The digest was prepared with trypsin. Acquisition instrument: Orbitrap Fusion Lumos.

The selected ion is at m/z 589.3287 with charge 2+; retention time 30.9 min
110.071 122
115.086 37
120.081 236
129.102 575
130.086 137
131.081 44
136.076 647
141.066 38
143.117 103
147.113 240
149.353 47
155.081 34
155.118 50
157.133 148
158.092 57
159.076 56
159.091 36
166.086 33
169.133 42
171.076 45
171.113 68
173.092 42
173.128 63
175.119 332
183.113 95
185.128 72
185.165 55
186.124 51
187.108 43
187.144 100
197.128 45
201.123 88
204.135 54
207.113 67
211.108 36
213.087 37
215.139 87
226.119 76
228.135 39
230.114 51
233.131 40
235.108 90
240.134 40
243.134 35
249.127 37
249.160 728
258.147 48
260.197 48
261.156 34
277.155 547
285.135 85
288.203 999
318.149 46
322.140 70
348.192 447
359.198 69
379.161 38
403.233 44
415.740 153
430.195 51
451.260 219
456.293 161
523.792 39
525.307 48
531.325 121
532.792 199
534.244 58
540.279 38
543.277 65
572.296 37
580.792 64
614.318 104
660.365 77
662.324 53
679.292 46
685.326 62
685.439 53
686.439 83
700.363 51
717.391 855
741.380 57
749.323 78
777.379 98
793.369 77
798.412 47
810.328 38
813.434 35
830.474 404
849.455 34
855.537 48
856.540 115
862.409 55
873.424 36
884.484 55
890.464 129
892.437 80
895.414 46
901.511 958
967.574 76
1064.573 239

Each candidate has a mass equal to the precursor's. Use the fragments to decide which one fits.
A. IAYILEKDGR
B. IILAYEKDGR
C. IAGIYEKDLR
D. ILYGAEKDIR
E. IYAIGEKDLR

It is E, IYAIGEKDLR. The number of matched b and y ions is 9 for A, 3 for B, 9 for C, 8 for D and 16 for E.

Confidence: 90%
What each peak is: 175.119 = y1, 288.203 = y2, 403.233 = y3, 531.325 = y4, 660.365 = y5, 717.391 = y6, 359.198 = y6++, 830.474 = y7, 415.740 = y7++, 901.511 = y8, 451.260 = y8++, 1064.573 = y9, 532.792 = y9++, 277.155 = b2, 348.192 = b3, 890.464 = b8, 158.092 = y1-NH3, 700.363 = y6-NH3, 884.484 = y8-NH3, 249.160 = a2, 143.117 = IG-CO internal, 157.133 = AI-CO internal, 171.113 = IG internal, 185.128 = AI internal, 207.113 = YA-CO internal, 235.108 = YA internal, 240.134 = EK-H2O internal, 258.147 = EK internal, 430.195 = GEKD internal, 136.076 = immonium Y